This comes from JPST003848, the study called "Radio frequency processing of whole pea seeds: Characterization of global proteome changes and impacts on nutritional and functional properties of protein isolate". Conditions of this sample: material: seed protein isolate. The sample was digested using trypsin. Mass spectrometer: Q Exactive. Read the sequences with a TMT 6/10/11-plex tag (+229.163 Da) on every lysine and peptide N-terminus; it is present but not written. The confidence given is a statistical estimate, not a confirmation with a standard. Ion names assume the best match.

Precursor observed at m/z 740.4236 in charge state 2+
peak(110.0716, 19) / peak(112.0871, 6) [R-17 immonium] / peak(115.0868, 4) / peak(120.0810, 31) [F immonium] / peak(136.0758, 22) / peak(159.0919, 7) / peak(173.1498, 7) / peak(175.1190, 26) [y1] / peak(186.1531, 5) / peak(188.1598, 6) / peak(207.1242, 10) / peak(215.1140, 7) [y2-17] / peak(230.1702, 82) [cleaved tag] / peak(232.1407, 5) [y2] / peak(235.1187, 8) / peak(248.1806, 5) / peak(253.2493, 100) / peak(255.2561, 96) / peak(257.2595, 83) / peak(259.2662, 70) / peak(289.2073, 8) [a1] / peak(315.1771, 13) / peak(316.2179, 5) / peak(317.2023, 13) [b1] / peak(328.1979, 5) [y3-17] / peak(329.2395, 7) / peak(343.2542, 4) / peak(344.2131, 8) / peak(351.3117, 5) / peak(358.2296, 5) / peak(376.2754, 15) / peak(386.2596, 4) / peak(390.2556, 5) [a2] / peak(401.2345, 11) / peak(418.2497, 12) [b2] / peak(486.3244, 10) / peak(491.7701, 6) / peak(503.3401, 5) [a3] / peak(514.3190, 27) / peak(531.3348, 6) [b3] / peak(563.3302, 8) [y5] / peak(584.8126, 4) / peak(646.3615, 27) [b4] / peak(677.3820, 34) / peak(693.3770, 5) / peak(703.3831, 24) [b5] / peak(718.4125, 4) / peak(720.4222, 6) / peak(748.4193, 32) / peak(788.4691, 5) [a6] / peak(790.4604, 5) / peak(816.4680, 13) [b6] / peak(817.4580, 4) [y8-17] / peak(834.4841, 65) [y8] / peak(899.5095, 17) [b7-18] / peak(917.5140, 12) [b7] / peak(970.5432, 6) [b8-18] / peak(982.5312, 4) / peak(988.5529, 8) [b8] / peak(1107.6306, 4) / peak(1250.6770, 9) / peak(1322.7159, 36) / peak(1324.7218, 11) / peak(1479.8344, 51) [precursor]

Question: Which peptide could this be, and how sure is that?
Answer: STLDGLTAFLGR (confident)

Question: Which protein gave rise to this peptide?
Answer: Seed linoleate 9S-lipoxygenase-2 (LOX1.2, P14856, Pisum sativum), residues 53 to 64 (other genes whose proteins hold it: 1).

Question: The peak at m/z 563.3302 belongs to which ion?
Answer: Assignment for m/z 563.3302: y5, i.e. the last 5 residues (AFLGR), charge 1+.

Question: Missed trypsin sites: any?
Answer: No, none.

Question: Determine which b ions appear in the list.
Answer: b1, b2, b3, b4, b5, b6, b7 and b8.